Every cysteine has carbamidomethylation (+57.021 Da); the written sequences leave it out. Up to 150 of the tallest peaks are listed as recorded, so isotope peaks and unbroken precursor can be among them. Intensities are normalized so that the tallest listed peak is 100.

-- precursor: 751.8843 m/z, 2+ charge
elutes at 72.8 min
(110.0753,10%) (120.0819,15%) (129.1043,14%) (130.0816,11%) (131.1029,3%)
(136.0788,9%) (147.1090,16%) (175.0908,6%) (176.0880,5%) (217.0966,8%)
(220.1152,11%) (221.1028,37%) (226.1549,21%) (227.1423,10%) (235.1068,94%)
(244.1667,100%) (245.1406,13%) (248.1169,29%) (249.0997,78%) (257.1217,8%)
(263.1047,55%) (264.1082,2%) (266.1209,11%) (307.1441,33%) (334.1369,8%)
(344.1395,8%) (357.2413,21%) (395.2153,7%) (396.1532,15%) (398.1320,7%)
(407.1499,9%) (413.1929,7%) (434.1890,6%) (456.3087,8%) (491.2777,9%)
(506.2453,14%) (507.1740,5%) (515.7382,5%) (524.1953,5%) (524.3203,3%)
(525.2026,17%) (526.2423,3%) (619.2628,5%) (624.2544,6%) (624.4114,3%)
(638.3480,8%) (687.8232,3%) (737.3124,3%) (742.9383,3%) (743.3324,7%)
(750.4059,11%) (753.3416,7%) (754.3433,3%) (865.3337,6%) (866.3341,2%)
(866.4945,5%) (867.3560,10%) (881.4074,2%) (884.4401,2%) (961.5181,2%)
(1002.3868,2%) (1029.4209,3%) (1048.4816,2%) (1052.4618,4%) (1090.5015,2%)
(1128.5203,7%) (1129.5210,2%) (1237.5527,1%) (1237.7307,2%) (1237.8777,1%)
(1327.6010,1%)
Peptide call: QHFEVNEYVLPK - 0.99
Modified residues: none; Precursor error: -1.7 ppm; Cleavages seen: 8 of 11; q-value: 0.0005
Annotation:
244.1667  y2
249.0997  b2-NH3
248.1169  b2-H2O
357.2413  y3
226.1549  y2-H2O
525.2026  b4-NH3
147.1090  y1
120.0819  immonium F
396.1532  b3-NH3
130.0816  y1-NH3
266.1209  b2
227.1423  y2-NH3
867.3560  b7-NH3
407.1499  internal-NEY
456.3087  y4
413.1929  b3
1128.5203  b9-H2O
434.1890  b7-NH3^2
624.2544  b5-NH3
687.8232  y11^2
737.3124  b6-H2O
1029.4209  b8-H2O
1129.5210  b9-H2O isotope
961.5181  y8

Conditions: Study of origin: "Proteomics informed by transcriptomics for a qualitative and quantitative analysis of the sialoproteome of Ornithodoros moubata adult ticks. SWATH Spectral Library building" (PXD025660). Species sampled: Ornithodoros moubata. The sample: material: saliva; time: adult, newly moulted, 4 months old; treatment: pilocarpine-stimulated salivation. The digesting enzyme was trypsin. Instrument | TripleTOF 6600.